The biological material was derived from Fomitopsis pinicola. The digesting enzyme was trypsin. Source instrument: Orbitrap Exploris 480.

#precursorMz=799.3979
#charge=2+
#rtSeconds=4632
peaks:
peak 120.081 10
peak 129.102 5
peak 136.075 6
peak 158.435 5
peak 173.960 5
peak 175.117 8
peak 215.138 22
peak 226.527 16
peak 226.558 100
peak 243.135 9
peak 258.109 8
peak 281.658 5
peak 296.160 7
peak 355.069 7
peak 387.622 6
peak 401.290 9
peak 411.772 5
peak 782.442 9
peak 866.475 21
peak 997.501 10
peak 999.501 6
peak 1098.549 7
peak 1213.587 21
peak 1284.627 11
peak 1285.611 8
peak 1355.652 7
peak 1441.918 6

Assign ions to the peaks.
120.081 -> F immonium | 175.117 -> y(1) | 215.138 -> a(2) | 243.135 -> b(2) | 258.109 -> int. AAD | 296.160 -> b(3)-H2O | 866.475 -> y(8) | 997.501 -> y(9) | 1098.549 -> y(10) | 1213.587 -> y(11) | 1284.627 -> y(12) | 1355.652 -> y(13)

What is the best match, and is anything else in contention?
EIAADTMGTLFATTR
P(correct): 99%

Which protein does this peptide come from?
Importin N-terminal domain-containing protein (FOMPIDRAFT_154393, S8FSV2, Fomitopsis schrenkii), residues 672 to 686.

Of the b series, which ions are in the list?
b2.